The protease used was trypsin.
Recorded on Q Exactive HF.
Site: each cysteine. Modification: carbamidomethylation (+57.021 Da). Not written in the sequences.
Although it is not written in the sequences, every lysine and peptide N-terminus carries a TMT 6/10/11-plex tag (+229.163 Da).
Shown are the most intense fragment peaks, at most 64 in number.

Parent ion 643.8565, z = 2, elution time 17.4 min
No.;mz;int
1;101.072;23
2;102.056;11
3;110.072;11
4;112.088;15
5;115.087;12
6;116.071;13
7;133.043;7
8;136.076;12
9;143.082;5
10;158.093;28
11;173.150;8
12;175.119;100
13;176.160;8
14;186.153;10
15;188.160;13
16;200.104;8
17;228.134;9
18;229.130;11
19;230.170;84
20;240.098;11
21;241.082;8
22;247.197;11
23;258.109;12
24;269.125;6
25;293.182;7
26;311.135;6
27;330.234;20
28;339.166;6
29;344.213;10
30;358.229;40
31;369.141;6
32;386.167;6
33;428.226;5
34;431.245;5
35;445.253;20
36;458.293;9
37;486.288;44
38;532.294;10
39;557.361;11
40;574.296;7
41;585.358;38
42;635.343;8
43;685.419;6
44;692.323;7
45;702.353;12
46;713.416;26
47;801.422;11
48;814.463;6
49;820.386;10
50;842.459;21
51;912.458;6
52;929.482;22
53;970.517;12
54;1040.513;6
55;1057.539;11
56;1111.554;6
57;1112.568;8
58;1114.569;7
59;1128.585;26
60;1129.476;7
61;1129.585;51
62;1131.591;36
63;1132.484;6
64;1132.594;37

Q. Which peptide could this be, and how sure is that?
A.
* QQVQEQAAR	0.99

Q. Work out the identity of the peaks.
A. 101.072: immonium Q; 102.056: immonium E; 112.088: immonium R-NH3; 115.087: AA-CO internal; 143.082: AA internal; 158.093: y1-NH3; 175.119: y1; 200.104: QA internal; 228.134: QV internal; 229.130: y2-NH3; 230.170: cleaved tag; 240.098: QE-H2O internal; 258.109: QE internal; 330.234: a1; 358.229: b1; 386.167: QEQ internal; 428.226: y4-NH3; 445.253: y4; 458.293: a2; 486.288: b2; 557.361: a3; 574.296: y5; 585.358: b3; 635.343: precursor-NH3++; 685.419: a4; 702.353: y6; 713.416: b4; 801.422: y7; 814.463: a5; 842.459: b5; 912.458: y8-NH3; 929.482: y8; 970.517: b6